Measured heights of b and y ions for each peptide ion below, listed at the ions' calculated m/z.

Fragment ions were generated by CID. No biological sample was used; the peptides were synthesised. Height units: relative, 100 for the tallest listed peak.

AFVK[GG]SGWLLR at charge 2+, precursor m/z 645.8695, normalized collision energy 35
* 219.113 ... 12 (b2)
* 288.203 ... 13 (y2)
* 318.181 ... 9 (b3)
* 324.179 ... 2 (b5(2+))
* 366.214 ... 1 (y6(2+))
* 401.287 ... 24 (y3)
* 445.730 ... 4 (b7(2+))
* 487.283 ... 31 (y7(2+))
* 502.272 ... 2 (b8(2+))
* 536.817 ... 100 (y8(2+))
* 558.814 ... 4 (b9(2+))
* 560.319 ... 32 (b4)
* 587.366 ... 19 (y4)
* 610.351 ... 16 (y9(2+))
* 704.373 ... 9 (b6)
* 731.420 ... 86 (y6)
* 890.452 ... 14 (b7)
* 973.558 ... 37 (y7)
* 1003.536 ... 13 (b8)
* 1072.626 ... 9 (y8)
* 1116.620 ... 16 (b9)

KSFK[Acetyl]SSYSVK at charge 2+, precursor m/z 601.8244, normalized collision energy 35
* 216.134 ... 3 (b2)
* 246.181 ... 4 (y2)
* 333.213 ... 6 (y3)
* 363.203 ... 2 (b3)
* 420.727 ... 2 (y7(2+))
* 479.237 ... 3 (b8(2+))
* 494.261 ... 5 (y8(2+))
* 496.277 ... 4 (y4)
* 528.772 ... 3 (b9(2+))
* 533.308 ... 6 (b4)
* 537.777 ... 5 (y9(2+))
* 583.309 ... 21 (y5)
* 620.340 ... 2 (b5)
* 670.341 ... 26 (y6)
* 707.372 ... 4 (b6)
* 840.446 ... 16 (y7)
* 870.436 ... 7 (b7)
* 957.468 ... 12 (b8)
* 987.515 ... 29 (y8)
* 1056.536 ... 39 (b9)
* 1074.547 ... 100 (y9)

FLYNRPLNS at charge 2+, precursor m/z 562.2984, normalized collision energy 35
* 220.093 ... 5 (y2)
* 261.160 ... 32 (b2)
* 350.690 ... 9 (y6(2+))
* 396.214 ... 1 (b6(2+))
* 424.223 ... 10 (b3)
* 430.230 ... 29 (y4)
* 432.222 ... 13 (y7(2+))
* 452.756 ... 4 (b7(2+))
* 488.764 ... 22 (y8(2+))
* 509.777 ... 38 (b8(2+))
* 538.266 ... 6 (b4)
* 586.331 ... 9 (y5)
* 694.367 ... 29 (b5)
* 700.374 ... 25 (y6)
* 791.420 ... 1 (b6)
* 863.437 ... 100 (y7)
* 904.504 ... 12 (b7)
* 976.521 ... 2 (y8)

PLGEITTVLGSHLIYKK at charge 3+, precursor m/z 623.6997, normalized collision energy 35
* 211.144 ... 4 (b2)
* 268.166 ... 1 (b3)
* 397.208 ... 5 (b4)
* 438.271 ... 2 (y3)
* 473.279 ... 2 (y8(2+))
* 510.292 ... 3 (b5)
* 529.821 ... 3 (y9(2+))
* 551.355 ... 2 (y4)
* 579.356 ... 1 (y10(2+))
* 603.330 ... 4 (b12(2+))
* 611.340 ... 4 (b6)
* 659.872 ... 4 (b13(2+))
* 664.439 ... 1 (y5)
* 680.403 ... 9 (y12(2+))
* 716.414 ... 2 (b14(2+))
* 736.945 ... 11 (y13(2+))
* 797.946 ... 2 (b15(2+))
* 801.498 ... 5 (y6)
* 811.456 ... 2 (b8)
* 829.977 ... 100 (y15(2+))
* 861.993 ... 4 (b16(2+))
* 886.519 ... 22 (y16(2+))
* 888.530 ... 1 (y7)
* 945.552 ... 5 (y8)
* 1058.636 ... 3 (y9)

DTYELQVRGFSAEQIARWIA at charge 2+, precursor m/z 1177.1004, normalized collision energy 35
* 509.188 ... 1 (b4)
* 545.319 ... 1 (y4)
* 616.357 ... 4 (y5)
* 622.272 ... 1 (b5)
* 729.441 ... 2 (y6)
* 802.439 ... 2 (y14(2+))
* 849.399 ... 2 (b7)
* 857.499 ... 9 (y7)
* 866.468 ... 2 (y15(2+))
* 869.426 ... 1 (b15(2+))
* 923.010 ... 24 (y16(2+))
* 982.995 ... 7 (b17(2+))
* 986.542 ... 2 (y8)
* 987.531 ... 2 (y17(2+))
* 1005.500 ... 4 (b8)
* 1057.579 ... 3 (y9)
* 1062.521 ... 7 (b9)
* 1069.063 ... 5 (y18(2+))
* 1076.035 ... 4 (b18(2+))
* 1119.587 ... 100 (y19(2+))
* 1132.577 ... 13 (b19(2+))
* 1144.611 ... 7 (y10)
* 1209.590 ... 2 (b10)
* 1291.679 ... 2 (y11)
* 1296.622 ... 2 (b11)
* 1348.701 ... 12 (y12)
* 1367.659 ... 2 (b12)
* 1496.702 ... 8 (b13)
* 1624.760 ... 2 (b14)
* 1737.844 ... 2 (b15)
* 1808.881 ... 1 (b16)

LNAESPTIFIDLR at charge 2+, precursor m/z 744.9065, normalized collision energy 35
* 228.134 ... 4 (b2)
* 288.203 ... 6 (y2)
* 299.171 ... 4 (b3)
* 403.230 ... 5 (y3)
* 428.214 ... 5 (b4)
* 515.246 ... 6 (b5)
* 516.314 ... 11 (y4)
* 531.303 ... 3 (y9(2+))
* 612.299 ... 3 (b6)
* 631.343 ... 19 (y11(2+))
* 663.382 ... 27 (y5)
* 688.364 ... 100 (y12(2+))
* 713.346 ... 11 (b7)
* 776.466 ... 3 (y6)
* 826.430 ... 10 (b8)
* 877.514 ... 4 (y7)
* 973.499 ... 5 (b9)
* 974.567 ... 48 (y8)
* 1061.599 ... 27 (y9)
* 1086.583 ... 2 (b10)
* 1190.642 ... 9 (y10)
* 1201.610 ... 5 (b11)
* 1261.679 ... 14 (y11)
* 1314.694 ... 2 (b12)
* 1375.722 ... 5 (y12)

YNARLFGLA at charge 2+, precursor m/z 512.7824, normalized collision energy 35
* 203.139 ... 1 (y2)
* 260.160 ... 5 (y3)
* 278.114 ... 8 (b2)
* 349.151 ... 2 (b3)
* 383.206 ... 1 (b6(2+))
* 407.229 ... 6 (y4)
* 411.716 ... 3 (b7(2+))
* 431.251 ... 2 (y8(2+))
* 468.259 ... 100 (b8(2+))
* 505.252 ... 3 (b4)
* 618.336 ... 10 (b5)
* 676.414 ... 6 (y6)
* 747.451 ... 14 (y7)
* 765.404 ... 23 (b6)
* 822.426 ... 11 (b7)
* 861.494 ... 2 (y8)
* 935.510 ... 4 (b8)

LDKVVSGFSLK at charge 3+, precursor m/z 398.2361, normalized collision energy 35
* 147.113 ... 3 (y1)
* 228.644 ... 2 (b4(2+))
* 229.118 ... 8 (b2)
* 247.652 ... 4 (y4(2+))
* 260.197 ... 2 (y2)
* 276.163 ... 4 (y5(2+))
* 278.179 ... 9 (b5(2+))
* 319.679 ... 28 (y6(2+))
* 321.695 ... 7 (b6(2+))
* 347.229 ... 14 (y3)
* 350.205 ... 3 (b7(2+))
* 357.213 ... 3 (b3)
* 369.213 ... 5 (y7(2+))
* 423.740 ... 1 (b8(2+))
* 456.282 ... 10 (b4)
* 467.256 ... 1 (b9(2+))
* 482.795 ... 24 (y9(2+))
* 494.297 ... 13 (y4)
* 523.798 ... 1 (b10(2+))
* 540.308 ... 100 (y10(2+))
* 551.319 ... 25 (y5)
* 555.350 ... 14 (b5)
* 638.351 ... 37 (y6)
* 642.382 ... 4 (b6)
* 699.404 ... 2 (b7)
* 737.419 ... 3 (y7)
* 836.488 ... 3 (y8)

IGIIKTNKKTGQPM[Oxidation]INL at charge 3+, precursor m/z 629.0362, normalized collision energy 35
* 246.145 ... 7 (y2)
* 284.197 ... 6 (b3)
* 359.229 ... 2 (y3)
* 397.281 ... 3 (b4)
* 498.832 ... 7 (b9(2+))
* 525.376 ... 2 (b5)
* 549.356 ... 6 (b10(2+))
* 573.321 ... 5 (y10(2+))
* 577.866 ... 5 (b11(2+))
* 603.317 ... 17 (y5)
* 641.896 ... 33 (b12(2+))
* 680.866 ... 6 (y12(2+))
* 690.422 ... 3 (b13(2+))
* 731.376 ... 3 (y6)
* 740.466 ... 2 (b7)
* 744.914 ... 8 (y13(2+))
* 763.940 ... 37 (b14(2+))
* 788.397 ... 13 (y7)
* 801.456 ... 17 (y14(2+))
* 820.482 ... 100 (b15(2+))
* 857.998 ... 8 (y15(2+))
* 868.561 ... 8 (b8)
* 877.503 ... 84 (b16(2+))
* 886.509 ... 20 (y16(2+))
* 889.445 ... 2 (y8)